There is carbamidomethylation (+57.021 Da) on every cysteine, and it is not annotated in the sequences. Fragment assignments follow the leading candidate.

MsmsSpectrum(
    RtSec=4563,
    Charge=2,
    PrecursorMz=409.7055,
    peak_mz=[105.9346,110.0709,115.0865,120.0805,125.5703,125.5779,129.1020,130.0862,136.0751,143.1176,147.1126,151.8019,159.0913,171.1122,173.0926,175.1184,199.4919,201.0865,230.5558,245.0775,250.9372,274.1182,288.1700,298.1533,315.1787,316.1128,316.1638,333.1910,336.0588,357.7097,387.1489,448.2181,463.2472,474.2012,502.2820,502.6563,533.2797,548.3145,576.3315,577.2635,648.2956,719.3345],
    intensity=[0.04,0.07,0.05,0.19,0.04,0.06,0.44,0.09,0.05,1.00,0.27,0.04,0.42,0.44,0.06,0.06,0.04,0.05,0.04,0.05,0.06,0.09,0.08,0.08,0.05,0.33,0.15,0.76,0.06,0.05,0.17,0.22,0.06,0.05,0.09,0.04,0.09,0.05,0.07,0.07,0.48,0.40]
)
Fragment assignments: y1 +K 147.1126, y2 +W 333.1910, y3 +D 448.2181, y4 +E 577.2635, y5 +A 648.2956, y6 +A 719.3345, b2 +VA 171.1122, y1-H2O 129.1020, y1-NH3 130.0862, y2-H2O 315.1787, y2-NH3 316.1638, a2 143.1176, internal-AE-CO 173.0926, internal-AE 201.0865, internal-ED 245.0775, internal-AED 316.1128, internal-AAED 387.1489, imm(W) 159.0913
Possible peptides: {"VAAEDWK": 0.99}
Modifications: none | Theoretical neutral mass: 817.3970 Da | Error: -0.7 ppm | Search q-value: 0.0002 | Observed mass: 817.396 Da | Residues whose order the peaks leave open: none

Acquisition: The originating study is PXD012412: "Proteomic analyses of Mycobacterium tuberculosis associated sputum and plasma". Organisms in this study: Mycobacterium tuberculosis and Homo sapiens. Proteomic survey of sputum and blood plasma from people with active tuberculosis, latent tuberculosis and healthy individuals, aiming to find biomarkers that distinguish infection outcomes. Recorded for this sample: material: blood plasma; extract: FASP tryptic digest. Proteolysis: trypsin. Run on Q Exactive, fragmented with HCD.